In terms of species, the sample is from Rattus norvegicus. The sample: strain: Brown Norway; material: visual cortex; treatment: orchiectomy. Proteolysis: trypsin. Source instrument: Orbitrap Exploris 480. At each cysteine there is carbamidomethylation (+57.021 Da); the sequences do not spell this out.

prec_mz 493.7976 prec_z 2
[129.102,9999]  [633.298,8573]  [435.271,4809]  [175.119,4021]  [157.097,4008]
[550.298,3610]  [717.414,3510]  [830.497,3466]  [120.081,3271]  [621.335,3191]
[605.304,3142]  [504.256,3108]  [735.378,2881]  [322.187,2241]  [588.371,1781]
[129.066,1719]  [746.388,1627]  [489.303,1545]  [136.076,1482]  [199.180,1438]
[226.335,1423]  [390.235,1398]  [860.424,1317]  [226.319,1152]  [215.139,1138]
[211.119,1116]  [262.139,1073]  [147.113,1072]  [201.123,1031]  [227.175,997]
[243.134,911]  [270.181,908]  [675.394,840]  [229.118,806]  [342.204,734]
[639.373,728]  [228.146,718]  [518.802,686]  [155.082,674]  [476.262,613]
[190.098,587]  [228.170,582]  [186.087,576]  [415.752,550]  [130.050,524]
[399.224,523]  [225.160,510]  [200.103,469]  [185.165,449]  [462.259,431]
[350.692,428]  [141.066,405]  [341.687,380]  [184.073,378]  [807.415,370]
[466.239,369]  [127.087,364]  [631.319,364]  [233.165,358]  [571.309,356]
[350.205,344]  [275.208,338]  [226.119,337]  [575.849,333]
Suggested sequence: GVLDLVKDK, 60%; alternatively GVDLLVKDK, 15%
These differ by one swap of neighbours.
Explained peaks (best match): a2 129.10, y1 147.11, b2 157.10, y2 262.14, b3 270.18, int LDL 342.20, y6-H2O++ 350.21, y3 390.24, y7++ 415.75, y4 489.30, y6 717.41, y7 830.50
Apparently also in the isolation window: ARFEELNADLFR/3 at m/z 494.26, with y1 175.12, b2 228.15, y2 322.19, y3 435.27, b4 504.26, y4 550.30, y5 621.34, b5 633.30, y6 735.38, b7 860.42